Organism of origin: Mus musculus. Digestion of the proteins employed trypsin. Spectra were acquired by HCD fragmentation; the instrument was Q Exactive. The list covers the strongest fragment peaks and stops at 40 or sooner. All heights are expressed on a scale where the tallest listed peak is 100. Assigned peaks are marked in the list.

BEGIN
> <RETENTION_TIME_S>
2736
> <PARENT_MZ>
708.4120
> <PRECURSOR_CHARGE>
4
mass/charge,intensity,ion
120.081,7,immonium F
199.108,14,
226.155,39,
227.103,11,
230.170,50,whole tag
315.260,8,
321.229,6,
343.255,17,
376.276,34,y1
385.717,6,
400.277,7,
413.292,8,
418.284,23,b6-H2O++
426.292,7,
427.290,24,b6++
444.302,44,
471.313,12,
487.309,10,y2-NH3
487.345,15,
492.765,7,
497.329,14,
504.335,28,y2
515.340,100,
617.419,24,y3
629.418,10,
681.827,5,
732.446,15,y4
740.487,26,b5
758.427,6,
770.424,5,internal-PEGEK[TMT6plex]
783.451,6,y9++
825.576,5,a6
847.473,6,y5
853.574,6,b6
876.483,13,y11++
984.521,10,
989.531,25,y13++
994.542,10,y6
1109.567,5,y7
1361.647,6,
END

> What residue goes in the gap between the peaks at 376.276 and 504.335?
The match is glutamine (Q): gap 128.059, residue mass 128.059.

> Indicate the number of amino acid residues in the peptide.
It has 19 residues.

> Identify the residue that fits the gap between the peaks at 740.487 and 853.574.
A residue mass of 113.084, that of leucine or isoleucine (L/I), matches the observed gap of 113.087.

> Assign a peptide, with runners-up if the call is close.
LTAPK[TMT6plex]IPEGEK[TMT6plex]VDFDDIQK[TMT6plex], confident

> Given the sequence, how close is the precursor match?
The calculated value is m/z 708.4097, and the resulting error is +3.3 ppm.

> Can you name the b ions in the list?
b5 and b6.

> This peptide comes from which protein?
Troponin T, fast skeletal muscle (Tnnt3, Q9QZ47), residues 57 to 75.

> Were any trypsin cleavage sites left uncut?
No cut occurred after K5 and K11, so the count is 2.